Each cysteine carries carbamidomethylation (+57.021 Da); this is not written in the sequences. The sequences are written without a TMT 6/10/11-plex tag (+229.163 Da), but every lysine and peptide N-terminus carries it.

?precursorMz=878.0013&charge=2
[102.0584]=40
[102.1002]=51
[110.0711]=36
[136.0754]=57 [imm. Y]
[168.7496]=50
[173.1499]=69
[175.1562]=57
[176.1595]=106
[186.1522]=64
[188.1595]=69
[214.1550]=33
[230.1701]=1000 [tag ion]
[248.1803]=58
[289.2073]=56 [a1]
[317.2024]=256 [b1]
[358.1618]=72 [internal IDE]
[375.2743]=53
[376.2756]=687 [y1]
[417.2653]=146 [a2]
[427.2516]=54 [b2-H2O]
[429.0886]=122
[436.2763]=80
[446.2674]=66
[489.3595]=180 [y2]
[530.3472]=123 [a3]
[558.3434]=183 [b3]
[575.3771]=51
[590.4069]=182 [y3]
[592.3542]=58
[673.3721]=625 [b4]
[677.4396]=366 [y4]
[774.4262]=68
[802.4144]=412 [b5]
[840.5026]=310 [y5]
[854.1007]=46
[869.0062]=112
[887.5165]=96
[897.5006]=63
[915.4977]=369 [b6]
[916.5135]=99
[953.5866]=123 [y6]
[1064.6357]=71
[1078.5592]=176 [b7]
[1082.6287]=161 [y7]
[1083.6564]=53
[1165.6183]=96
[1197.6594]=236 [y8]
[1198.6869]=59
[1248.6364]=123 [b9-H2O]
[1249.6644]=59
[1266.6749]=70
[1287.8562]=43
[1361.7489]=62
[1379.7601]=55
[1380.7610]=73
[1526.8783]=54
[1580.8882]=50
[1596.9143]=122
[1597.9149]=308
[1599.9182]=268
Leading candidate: SQIDELYSTIK
Confidence in the match: very high
Modifications: only the fixed ones; Intensity explained: 66%; Source protein: Long-chain-fatty-acid--CoA ligase 1 (Acsl1, P18163); Protein positions: 688-698; Organism: Rattus norvegicus; Order not fixed by the main ion series: Q2-I3

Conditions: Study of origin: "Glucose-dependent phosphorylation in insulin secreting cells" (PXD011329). Sample species: Rattus norvegicus. Protein digestion was performed with trypsin. Recorded on LTQ Orbitrap Elite.